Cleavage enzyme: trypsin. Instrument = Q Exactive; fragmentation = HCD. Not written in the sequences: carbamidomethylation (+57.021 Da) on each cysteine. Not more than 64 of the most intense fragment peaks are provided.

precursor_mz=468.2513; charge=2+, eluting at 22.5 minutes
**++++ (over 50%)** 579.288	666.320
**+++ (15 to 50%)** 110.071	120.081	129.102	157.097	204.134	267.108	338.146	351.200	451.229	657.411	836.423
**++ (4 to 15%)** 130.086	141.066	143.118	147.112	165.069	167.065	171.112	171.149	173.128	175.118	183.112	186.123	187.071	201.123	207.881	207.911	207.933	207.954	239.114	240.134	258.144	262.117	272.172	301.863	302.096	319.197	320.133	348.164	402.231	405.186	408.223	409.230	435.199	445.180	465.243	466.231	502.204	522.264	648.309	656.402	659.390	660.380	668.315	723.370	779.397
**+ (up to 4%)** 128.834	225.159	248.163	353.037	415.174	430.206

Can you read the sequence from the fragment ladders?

With m/z 468.2513 and charge 2+, the precursor has a neutral mass of 934.488 Da.

y series, read from the C-terminus, beginning at water plus a proton (19.018):
y1 147.112: +128.094 = K
y2 204.134: +57.022 = G
y3 351.200: +147.066 = F
y4 408.223: +57.023 = G
y5 465.243: +57.020 = G
y6 522.264: +57.021 = G
y7 579.288: +57.024 = G
y8 666.320: +87.032 = S
y9 779.397: +113.077 = L/I
y10 836.423: +57.026 = G
From the last y ion to the intact peptide (MH+): 99.07 = V

Spectrum assigned to VGLSGGGGFGK (calc. 934.487 Da). The steps do not tell L from I, so the letters chosen there are not shown by the ladders.

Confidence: almost certain
Fragment assignments: 147.112 = y1 +K, 204.134 = y2 +G, 351.200 = y3 +F, 408.223 = y4 +G, 465.243 = y5 +G, 522.264 = y6 +G, 579.288 = y7 +G, 666.320 = y8 +S, 779.397 = y9 +L, 836.423 = y10 +G, 157.097 = b2 +VG, 130.086 = y1-NH3, 186.123 = y2-H2O, 648.309 = y8-H2O, 129.102 = a2, 143.118 = internal GL-CO, 171.112 = internal GL, 173.128 = internal LS-CO, 183.112 = internal LS-H2O, 201.123 = internal LS, 240.134 = internal GLS-H2O, 258.144 = internal GLS, 262.117 = internal GGF, 120.081 = imm(F)